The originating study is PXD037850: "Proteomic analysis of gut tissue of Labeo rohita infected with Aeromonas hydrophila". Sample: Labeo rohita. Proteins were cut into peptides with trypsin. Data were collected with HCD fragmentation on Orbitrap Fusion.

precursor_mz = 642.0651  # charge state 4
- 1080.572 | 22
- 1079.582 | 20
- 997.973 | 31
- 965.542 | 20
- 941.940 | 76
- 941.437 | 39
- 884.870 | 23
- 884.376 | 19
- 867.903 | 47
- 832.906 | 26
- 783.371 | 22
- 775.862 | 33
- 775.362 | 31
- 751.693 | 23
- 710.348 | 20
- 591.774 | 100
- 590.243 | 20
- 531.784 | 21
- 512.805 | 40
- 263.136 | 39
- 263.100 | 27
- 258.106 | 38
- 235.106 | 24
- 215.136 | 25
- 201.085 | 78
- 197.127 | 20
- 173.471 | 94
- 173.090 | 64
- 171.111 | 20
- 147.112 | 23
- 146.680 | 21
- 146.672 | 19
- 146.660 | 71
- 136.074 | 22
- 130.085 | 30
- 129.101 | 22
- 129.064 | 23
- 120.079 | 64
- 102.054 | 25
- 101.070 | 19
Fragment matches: y(1) +K 147.112 | y(12)^2+ 710.348 | y(15)^2+ +DEA 867.903 | y(16)^2+ +F 941.437 | y(17)^2+ +L 997.973 | b(2) +AE 201.085 | y(1)-H2O 129.101 | y(1)-NH3 130.085 | a(2) 173.090 | int. GAE 258.106 | immonium Q 101.070 | immonium E 102.054 | immonium F 120.079 | y(16)^2+ iso1 941.940
Top candidate: AEIGAELFDEAHQGILHC(+57.02)QEAVK [probable]
Elemental formula: C111H173N31O37S
Monoisotopic mass: 2564.2329 Da
Precursor error: -0.6 ppm
Explained intensity: 41%
Protein's organism: Labeo rohita
Precursor neutral mass: 2564.231 Da